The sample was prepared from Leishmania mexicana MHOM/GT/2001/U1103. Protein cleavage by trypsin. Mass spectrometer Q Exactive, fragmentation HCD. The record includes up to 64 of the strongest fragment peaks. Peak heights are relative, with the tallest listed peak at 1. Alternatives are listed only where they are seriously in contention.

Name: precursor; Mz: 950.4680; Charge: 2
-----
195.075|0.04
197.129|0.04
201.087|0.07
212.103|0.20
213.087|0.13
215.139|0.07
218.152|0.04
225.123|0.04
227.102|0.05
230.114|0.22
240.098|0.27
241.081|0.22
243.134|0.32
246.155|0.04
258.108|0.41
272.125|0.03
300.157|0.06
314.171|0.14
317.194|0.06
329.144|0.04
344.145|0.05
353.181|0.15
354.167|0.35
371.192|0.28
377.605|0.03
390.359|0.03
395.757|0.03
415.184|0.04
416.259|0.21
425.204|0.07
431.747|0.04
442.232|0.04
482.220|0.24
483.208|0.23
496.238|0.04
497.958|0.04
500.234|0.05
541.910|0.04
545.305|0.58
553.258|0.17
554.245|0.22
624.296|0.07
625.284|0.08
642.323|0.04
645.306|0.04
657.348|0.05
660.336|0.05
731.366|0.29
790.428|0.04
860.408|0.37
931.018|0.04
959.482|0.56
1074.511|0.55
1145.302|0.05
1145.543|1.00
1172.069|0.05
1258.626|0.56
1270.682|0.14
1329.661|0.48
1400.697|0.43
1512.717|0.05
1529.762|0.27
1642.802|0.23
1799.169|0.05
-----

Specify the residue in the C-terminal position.
Arginine, written R.

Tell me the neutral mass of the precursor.
(m/z − 1.00728) × 2 = 1898.921 Da.

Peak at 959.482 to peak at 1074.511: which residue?
The residue matching the gap of 115.029 is aspartate (D), residue mass 115.027.

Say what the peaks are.
246.155 -> y2 +AR, 317.194 -> y3 +A, 416.259 -> y4 +V, 545.305 -> y5 +E, 660.336 -> y6 +D, 731.366 -> y7 +A, 860.408 -> y8 +E, 959.482 -> y9 +V, 1074.511 -> y10 +D, 1145.543 -> y11 +A, 1258.626 -> y12 +L, 1329.661 -> y13 +A, 1400.697 -> y14 +A, 1529.762 -> y15 +E, 258.108 -> b2 +QE, 371.192 -> b3 +L, 500.234 -> b4 +E, 642.323 -> y6-H2O, 1512.717 -> y15-NH3, 240.098 -> b2-H2O, 241.081 -> b2-NH3, 353.181 -> b3-H2O, 354.167 -> b3-NH3, 482.220 -> b4-H2O, 483.208 -> b4-NH3, 553.258 -> b5-H2O, 554.245 -> b5-NH3, 624.296 -> b6-H2O, 625.284 -> b6-NH3, 230.114 -> a2, 201.087 -> int EA, 215.139 -> int EL-CO, 225.123 -> int EL-H2O, 243.134 -> int EL, 272.125 -> int EAA, 300.157 -> int LAD, 314.171 -> int LEA, 344.145 -> int DVE, 415.184 -> int ADVE

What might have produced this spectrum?
#1 QELEAALADVEADEVAAR | very strong, 99%

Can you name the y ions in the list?
y2, y3, y4, y5, y6, y7, y8, y9, y10, y11, y12, y13, y14 and y15.

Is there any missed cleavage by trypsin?
Zero.

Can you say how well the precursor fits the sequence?
The theoretical value, m/z 950.4684, yields a relative error of -0.4 ppm.